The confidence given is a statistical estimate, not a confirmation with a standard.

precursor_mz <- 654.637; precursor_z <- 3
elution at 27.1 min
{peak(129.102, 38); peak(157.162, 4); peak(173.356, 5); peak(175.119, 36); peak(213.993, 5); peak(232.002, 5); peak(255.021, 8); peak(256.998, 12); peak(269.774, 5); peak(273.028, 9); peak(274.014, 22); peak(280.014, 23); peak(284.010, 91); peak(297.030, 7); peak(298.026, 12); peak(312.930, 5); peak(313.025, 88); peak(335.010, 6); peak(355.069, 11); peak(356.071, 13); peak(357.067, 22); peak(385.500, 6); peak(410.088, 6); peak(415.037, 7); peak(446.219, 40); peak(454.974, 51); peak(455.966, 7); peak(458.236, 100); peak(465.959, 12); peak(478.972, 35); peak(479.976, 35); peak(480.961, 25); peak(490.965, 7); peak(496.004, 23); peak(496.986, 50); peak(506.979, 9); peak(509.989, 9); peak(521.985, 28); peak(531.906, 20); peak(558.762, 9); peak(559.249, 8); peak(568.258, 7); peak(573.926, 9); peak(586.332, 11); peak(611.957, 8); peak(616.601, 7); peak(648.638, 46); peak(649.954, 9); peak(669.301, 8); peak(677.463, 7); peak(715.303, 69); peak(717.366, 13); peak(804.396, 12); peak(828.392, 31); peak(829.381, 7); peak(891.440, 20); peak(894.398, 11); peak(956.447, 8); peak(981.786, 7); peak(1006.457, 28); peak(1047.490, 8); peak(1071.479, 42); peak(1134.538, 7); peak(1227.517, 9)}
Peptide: ERNEGEIQDSSMKPADR (prob. 99%)
Molecular formula: C77H128N26O32S | Calculated mass: 1960.8909 Da | Explained intensity: 39% | Backbone bonds with an ion: 9 of 16 | Protein match: Holliday junction recognition protein (HJURP, Q8NCD3) | Taxon: Homo sapiens | Stretches of unproven order: E1-E6, P14-D16
Marked peaks:
ion	m/z
y1+	175.119
y4+	458.236
y5+	586.332
y6+	717.366
y7+	804.396
y8+	891.440
y8++	446.219
y9+	1006.457
y10+	1134.538
b6+	715.303
b7+	828.392
b8+	956.447
b9+	1071.479
b16++	894.398
y10-H2O++	558.762
y10-NH3++	559.249
b5-H2O+	568.258
b11-H2O+	1227.517
precursor-H2O+++	648.638

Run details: Sample origin: Homo sapiens. Protein digestion was performed with trypsin. Fragmentation used: HCD.